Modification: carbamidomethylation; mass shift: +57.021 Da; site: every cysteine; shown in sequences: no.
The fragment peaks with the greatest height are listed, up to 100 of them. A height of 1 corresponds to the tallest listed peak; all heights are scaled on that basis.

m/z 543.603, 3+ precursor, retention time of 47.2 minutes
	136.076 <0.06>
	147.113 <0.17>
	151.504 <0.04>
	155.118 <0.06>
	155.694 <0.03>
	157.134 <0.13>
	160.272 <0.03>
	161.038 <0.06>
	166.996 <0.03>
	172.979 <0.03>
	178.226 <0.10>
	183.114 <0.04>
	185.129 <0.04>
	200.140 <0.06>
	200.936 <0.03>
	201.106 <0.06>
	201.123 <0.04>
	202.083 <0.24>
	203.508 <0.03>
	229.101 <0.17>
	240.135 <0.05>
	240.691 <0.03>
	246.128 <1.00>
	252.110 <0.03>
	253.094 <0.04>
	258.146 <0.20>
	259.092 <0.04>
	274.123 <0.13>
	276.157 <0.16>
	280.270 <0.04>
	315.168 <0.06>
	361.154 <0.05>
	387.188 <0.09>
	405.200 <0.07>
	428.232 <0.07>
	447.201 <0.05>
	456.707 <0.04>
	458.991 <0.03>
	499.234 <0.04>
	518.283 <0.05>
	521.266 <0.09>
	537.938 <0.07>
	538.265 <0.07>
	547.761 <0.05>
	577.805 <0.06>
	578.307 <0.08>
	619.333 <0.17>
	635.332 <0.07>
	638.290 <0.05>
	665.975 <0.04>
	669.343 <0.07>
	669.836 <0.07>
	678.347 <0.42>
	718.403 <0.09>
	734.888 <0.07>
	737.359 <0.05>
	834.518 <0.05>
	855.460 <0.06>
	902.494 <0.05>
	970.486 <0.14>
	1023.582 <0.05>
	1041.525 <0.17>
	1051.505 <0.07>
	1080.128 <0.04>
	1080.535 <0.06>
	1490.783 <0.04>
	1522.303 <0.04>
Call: CLSNIADHVTIEEK
Estimated confidence: secure, 99%
Monoisotopic mass: 1627.7876 Da
Explained intensity: 69%
Backbone bonds with an ion: 13 of 13
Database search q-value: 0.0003
Protein match: Glideosome-associated connector (PBANKA_1137800, A0A509APX7)
Peak annotations: 147.113: y1 | 276.157: y2 | 405.200: y3 | 518.283: y4 | 619.333: y5 | 718.403: y6 | 855.460: y7 | 428.232: y7++ | 970.486: y8 | 1041.525: y9 | 521.266: y9++ | 577.805: y10++ | 678.347: y12++ | 734.888: y13++ | 274.123: b2 | 361.154: b3 | 258.146: y2-H2O | 387.188: y3-H2O | 669.343: y12-H2O++ | 669.836: y12-NH3++ | 447.201: b8-H2O++ | 246.128: a2 | 157.134: IA-CO internal | 183.114: LS-H2O internal | 185.129: IA internal | 201.123: LS internal | 202.083: SN internal | 253.094: DH internal | 259.092: EE internal | 315.168: LSN internal | 578.307: y10++ 13C

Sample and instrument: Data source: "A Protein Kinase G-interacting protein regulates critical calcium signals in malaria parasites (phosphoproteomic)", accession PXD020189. The specimen is from Plasmodium berghei ANKA. Proteins separated by SDS-PAGE, 180-220 kDa band excised, in-gel trypsin digestion, TiO2 then Fe-NTA phosphopeptide enrichment; nanoLC C18 90 min gradient, Orbitrap Fusion Lumos DDA with HCD. The sample: strain: ANKA. The proteins underwent trypsin digestion. Measurements were performed with Orbitrap Fusion Lumos as the instrument.